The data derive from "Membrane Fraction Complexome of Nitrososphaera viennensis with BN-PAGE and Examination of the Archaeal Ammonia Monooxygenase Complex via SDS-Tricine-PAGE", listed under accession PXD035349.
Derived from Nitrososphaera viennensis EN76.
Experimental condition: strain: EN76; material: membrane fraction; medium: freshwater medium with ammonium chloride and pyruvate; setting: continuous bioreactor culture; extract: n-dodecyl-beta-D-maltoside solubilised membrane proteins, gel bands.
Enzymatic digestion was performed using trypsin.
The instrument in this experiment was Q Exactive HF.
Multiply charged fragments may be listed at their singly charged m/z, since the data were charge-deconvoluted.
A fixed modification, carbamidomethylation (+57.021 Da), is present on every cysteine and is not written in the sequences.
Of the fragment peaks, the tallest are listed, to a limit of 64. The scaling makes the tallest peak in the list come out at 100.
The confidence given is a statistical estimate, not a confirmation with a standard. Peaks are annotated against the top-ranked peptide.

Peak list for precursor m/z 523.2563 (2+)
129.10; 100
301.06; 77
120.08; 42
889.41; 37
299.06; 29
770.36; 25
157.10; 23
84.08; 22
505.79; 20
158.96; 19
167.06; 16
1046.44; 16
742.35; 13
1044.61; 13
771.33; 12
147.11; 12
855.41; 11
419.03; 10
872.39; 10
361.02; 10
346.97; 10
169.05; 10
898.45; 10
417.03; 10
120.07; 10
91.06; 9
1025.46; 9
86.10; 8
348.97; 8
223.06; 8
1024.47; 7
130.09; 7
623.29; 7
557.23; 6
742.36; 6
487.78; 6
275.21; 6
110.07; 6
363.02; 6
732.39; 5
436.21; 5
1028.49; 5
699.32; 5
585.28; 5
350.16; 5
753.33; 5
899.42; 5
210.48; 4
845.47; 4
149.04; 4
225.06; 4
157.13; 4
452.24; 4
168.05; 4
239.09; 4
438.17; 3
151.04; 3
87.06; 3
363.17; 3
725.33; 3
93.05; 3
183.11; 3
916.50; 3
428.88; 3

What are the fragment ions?
120.07 (y1) | 557.23 (y5) | 742.35 (y7) | 889.41 (y8) | 157.10 (b2) | 855.41 (b8) | 872.39 (y8-NH3) | 436.21 (y8-H2O++) | 129.10 (a2) | 438.17 (int(HDNA)) | 84.08 (imm K-NH3) | 87.06 (imm N) | 110.07 (imm H) | 120.08 (imm F)

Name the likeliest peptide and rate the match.
GVFGKHDNAT - very strong, 98%

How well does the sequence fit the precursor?
Calculated m/z: 523.2567; error: -0.8 ppm.